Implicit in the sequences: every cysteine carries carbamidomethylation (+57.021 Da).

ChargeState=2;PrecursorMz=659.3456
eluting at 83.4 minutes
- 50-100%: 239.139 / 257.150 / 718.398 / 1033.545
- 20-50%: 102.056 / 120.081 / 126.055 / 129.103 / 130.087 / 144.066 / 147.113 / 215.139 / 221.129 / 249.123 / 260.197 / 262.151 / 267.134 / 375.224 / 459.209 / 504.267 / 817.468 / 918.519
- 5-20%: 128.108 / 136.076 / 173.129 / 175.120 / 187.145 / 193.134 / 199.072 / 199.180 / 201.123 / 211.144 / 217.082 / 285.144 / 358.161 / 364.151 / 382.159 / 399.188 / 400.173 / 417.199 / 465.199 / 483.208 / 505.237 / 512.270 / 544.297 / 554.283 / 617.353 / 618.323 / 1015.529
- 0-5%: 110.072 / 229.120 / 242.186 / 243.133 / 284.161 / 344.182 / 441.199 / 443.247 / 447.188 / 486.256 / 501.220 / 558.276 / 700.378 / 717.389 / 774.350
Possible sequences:
1. [Acetyl]-ELDTVTLEDIK - 45%
Precursor neutral mass: 1316.677 Da
Peak assignments:
- 102.06: immonium E
- 129.10: y1-H2O
- 130.09: y1-NH3
- 144.07: a1
- 147.11: y1
- 173.13: int(TV-CO)
- 187.15: int(TL-CO)
- 199.07: int(DT-H2O)
- 201.12: int(TV)
- 215.14: int(TL)
- 217.08: int(DT)
- 229.12: int(LD)
- 242.19: y2-H2O
- 243.13: int(LE)
- 257.15: a2
- 260.20: y2
- 267.13: b2-H2O
- 285.14: b2
- 344.18: int(TLE)
- 358.16: int(LED)
- 375.22: y3
- 382.16: b3-H2O
- 400.17: b3
- 417.20: int(DTVT)
- 459.21: int(TLED)
- 483.21: b4-H2O
- 486.26: y4-H2O
- 501.22: b4
- 504.27: y4
- 617.35: y5
- 718.40: y6
- 817.47: y7
- 918.52: y8
- 1015.53: y9-H2O
- 1033.55: y9

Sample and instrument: Organism: Homo sapiens. The sample: strain: HCT116; material: cells; genotype: PSMD6-EGFP-3xFLAG knock-in (homozygous); treatment: formaldehyde cross-linking 0.2%; extract: anti-FLAG pull-down, FLAG peptide elution. Proteins were digested with trypsin. Instrument: Q Exactive; fragmentation: HCD.